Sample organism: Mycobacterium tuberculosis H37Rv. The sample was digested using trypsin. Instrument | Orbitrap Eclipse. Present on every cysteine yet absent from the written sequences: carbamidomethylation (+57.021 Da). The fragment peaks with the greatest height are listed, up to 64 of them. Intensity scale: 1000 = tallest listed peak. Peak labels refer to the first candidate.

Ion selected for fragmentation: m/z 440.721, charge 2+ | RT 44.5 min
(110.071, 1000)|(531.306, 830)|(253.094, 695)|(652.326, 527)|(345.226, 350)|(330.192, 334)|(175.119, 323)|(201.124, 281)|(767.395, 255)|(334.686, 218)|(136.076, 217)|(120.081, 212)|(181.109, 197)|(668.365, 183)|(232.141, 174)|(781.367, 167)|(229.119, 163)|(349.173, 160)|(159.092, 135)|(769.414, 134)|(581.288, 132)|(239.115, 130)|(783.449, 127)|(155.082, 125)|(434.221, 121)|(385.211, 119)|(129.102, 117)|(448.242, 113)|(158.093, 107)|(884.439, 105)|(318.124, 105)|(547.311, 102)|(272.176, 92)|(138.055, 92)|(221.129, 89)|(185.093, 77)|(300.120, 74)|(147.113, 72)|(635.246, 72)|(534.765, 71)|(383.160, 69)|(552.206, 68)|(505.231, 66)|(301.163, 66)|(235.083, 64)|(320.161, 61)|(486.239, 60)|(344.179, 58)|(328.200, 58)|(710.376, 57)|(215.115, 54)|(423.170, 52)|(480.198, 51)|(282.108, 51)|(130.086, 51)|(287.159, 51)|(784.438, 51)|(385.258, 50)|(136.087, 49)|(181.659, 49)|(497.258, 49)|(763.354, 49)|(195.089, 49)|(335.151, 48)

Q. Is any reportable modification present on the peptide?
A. The answer is no.

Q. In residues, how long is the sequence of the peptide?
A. 7 residues in total.

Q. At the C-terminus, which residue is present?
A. It is arginine (R).

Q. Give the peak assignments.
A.
  175.119 y1
  335.151 y2
  434.221 y3
  581.288 y4
  652.326 y5
  781.367 y6
  229.119 b2
  158.093 y1-NH3
  318.124 y2-NH3
  763.354 y6-H2O
  201.124 a2
  120.081 imm F

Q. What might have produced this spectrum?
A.
1. VEAFVCR | 0.99
Further peaks fit a co-eluting peptide: HDPSDTHWLGR/3 at m/z 440.87, with y2 232.141, b2 253.094, y3 345.226, y4 531.306, b5 552.206, y5 668.365, y6 769.414, y7 884.439